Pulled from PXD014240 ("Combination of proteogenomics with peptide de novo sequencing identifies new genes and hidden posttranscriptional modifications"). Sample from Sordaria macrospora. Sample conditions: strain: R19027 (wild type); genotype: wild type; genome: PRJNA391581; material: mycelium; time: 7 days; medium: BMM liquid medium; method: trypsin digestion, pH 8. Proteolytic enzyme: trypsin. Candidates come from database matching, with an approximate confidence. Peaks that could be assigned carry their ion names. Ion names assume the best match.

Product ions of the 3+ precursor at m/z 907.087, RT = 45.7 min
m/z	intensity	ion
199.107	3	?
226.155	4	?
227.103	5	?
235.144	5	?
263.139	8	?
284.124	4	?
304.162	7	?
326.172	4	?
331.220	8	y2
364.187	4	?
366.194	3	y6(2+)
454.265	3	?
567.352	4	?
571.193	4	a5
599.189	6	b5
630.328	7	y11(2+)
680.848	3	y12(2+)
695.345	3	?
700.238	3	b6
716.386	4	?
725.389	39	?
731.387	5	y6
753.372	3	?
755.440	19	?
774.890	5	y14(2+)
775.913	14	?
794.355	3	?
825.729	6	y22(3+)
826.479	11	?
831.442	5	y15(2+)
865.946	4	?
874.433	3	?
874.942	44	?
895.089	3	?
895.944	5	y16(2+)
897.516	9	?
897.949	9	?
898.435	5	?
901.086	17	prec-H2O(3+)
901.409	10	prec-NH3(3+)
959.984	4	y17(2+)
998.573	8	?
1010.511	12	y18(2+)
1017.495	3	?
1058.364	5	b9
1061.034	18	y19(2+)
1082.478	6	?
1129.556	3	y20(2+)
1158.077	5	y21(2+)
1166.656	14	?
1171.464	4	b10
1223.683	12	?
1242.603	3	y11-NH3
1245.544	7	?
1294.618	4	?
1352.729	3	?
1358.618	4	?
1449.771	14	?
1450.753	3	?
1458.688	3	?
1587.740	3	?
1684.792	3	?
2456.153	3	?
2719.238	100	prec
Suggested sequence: [Acetyl]-SDC[Carbamidomethyl]GHTTQEISTTPNVAFPSTDRR [0.99]
Modified residues: acetylation on the N-terminus and carbamidomethylation on C3
Chemical formula: C111H175N35O43S
Monoisotopic mass: 2718.2304 Da
Intensity explained: 44%
Backbone bonds with an ion: 13 of 23
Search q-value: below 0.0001
Protein: Uncharacterized protein (SMACR_07008, A0A8S8ZMW6)
Residues: 2-25
Protein's organism: Sordaria macrospora
Residues the ladder does not order: S1-D2, S11-T12, P14-F18, P19-D22